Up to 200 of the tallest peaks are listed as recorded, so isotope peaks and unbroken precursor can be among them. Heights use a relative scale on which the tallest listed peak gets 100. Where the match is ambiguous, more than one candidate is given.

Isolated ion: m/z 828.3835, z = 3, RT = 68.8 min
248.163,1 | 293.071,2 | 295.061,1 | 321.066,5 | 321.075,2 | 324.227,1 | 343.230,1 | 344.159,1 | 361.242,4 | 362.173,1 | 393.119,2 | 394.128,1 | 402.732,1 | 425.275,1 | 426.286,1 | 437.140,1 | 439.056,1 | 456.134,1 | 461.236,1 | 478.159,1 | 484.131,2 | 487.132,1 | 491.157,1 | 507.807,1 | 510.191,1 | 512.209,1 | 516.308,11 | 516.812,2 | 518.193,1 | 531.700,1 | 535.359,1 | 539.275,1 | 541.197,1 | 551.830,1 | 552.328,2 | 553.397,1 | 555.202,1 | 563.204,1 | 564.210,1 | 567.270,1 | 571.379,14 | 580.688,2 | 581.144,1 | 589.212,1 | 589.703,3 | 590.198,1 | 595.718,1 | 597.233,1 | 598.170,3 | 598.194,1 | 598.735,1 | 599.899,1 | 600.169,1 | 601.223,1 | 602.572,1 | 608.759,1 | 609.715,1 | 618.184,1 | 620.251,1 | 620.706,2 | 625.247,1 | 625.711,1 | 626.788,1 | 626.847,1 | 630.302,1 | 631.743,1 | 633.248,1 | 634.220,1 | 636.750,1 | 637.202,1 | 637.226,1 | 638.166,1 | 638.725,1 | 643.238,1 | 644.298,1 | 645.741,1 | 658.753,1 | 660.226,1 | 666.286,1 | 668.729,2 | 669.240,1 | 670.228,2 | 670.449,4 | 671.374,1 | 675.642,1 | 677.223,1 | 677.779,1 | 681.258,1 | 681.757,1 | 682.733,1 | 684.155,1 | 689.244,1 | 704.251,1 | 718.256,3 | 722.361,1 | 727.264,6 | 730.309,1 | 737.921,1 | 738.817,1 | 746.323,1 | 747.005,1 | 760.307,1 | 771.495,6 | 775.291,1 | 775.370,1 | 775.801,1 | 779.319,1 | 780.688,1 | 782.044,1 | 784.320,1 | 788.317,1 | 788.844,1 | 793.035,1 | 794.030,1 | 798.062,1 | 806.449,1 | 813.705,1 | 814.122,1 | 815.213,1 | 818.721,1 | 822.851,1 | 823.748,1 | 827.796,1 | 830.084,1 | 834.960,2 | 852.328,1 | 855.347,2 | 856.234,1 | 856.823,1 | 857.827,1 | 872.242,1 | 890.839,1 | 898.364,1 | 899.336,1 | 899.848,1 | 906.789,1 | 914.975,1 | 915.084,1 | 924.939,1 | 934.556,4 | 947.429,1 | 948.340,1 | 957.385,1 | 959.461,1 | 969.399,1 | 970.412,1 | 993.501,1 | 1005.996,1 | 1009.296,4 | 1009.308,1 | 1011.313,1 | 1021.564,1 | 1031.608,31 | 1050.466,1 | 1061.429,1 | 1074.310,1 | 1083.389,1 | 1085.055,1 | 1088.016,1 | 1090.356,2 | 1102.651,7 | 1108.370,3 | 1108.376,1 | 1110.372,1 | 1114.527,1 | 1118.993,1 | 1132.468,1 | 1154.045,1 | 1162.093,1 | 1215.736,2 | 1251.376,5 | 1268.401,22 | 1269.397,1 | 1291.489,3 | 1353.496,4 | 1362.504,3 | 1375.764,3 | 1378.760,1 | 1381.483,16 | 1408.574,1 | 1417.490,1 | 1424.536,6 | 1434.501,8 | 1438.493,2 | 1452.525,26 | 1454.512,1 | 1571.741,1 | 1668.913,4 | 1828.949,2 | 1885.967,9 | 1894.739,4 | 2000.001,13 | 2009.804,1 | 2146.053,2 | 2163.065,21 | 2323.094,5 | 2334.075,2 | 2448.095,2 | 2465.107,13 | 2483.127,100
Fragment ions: y2 (248.16), a2 (293.07), b2 (321.07), int(PIL) (324.23), y3-H2O (343.23), int(PYT-H2O) (344.16), y3 (361.24), int(PYT) (362.17), int(PILT) (425.28), a3 (456.13), int(PYTV) (461.24), b3 (484.13), y9++ (516.31), y9++ iso1 (516.81), y10++ (551.83), y5 (571.38), b4-NH3 (581.14), b4 (598.17), b5-NH3 (638.17), y6 (670.45), int(PYTVPI) (671.37), b11-NH3++ (682.73), b12-NH3++ (718.26), y13++ (737.92), y7 (771.50), b13++ (775.29), y14++ (806.45), y15++ (834.96), b14++ (856.82), b7 (872.24), y16++ (914.98), y8 (934.56), b8 (1009.31), y9 (1031.61), b9-H2O (1090.36), y10 (1102.65), b9 (1108.38), y11 (1215.74), b10-NH3 (1251.38), b10 (1268.40), b10 iso1 (1269.40), a11 (1353.50), y12 (1375.76), b11 (1381.48), a12 (1424.54), b12-H2O (1434.50), b12 (1452.53), y15 (1668.91), y16 (1828.95), y17 (1885.97), b16-H2O (1894.74), y18 (2000.00), b17 (2009.80), y19-NH3 (2146.05), y19 (2163.07), y20 (2323.09), precursor (2483.13)
Candidate sequences:
- C[Carbamidomethyl]C[Carbamidomethyl]YNGC[Carbamidomethyl]GHVC[Carbamidomethyl]IAPYTVPILTK (prob. 99%)
Elemental formula: C107H167N29O31S4; Precursor error: +0.8 ppm; Share of listed intensity explained: 74%; From protein: WAP domain-containing protein (A0A674CP47); Residues the ladder does not order: T20-K21

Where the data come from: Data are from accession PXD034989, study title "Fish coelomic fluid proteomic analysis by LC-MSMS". Proteolysis: trypsin. Spectra from timsTOF Pro.